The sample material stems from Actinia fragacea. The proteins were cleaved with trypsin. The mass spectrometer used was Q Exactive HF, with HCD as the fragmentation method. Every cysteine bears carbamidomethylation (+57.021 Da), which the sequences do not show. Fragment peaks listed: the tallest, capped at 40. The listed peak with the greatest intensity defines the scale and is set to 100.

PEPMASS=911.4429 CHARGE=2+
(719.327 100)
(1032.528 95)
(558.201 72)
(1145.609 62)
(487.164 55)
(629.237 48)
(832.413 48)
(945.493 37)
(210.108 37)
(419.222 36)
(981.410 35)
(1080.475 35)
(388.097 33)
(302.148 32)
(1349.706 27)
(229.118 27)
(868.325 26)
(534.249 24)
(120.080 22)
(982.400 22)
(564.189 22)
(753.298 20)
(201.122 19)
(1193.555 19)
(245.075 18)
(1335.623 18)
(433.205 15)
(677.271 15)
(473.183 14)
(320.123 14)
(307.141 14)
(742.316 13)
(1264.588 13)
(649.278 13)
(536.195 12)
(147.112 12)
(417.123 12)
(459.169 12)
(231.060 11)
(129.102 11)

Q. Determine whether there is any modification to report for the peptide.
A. None to report.

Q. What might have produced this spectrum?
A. IDEDGFLSLLGQDGSQK
Confidence: almost certain

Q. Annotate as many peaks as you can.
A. 719.33 = y7; 1032.53 = y10; 1145.61 = y11; 832.41 = y8; 945.49 = y9; 419.22 = y4; 1349.71 = y13; 229.12 = b2; 534.25 = y5; 120.08 = immonium F; 201.12 = a2; 245.08 = int DE; 433.21 = int DGFL; 677.27 = b6; 473.18 = b4; 320.12 = int DGF; 649.28 = a6; 147.11 = y1; 417.12 = int DEDG; 129.10 = y1-H2O

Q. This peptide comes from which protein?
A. Eukaryotic translation initiation factor 5A (LOC116291404, A0A6P8HHL6, Actinia tenebrosa), residues 92 to 108.

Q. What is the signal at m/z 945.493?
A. At m/z 945.493 the ion is y9, which denotes the last 9 residues (LLGQDGSQK), charge 1+.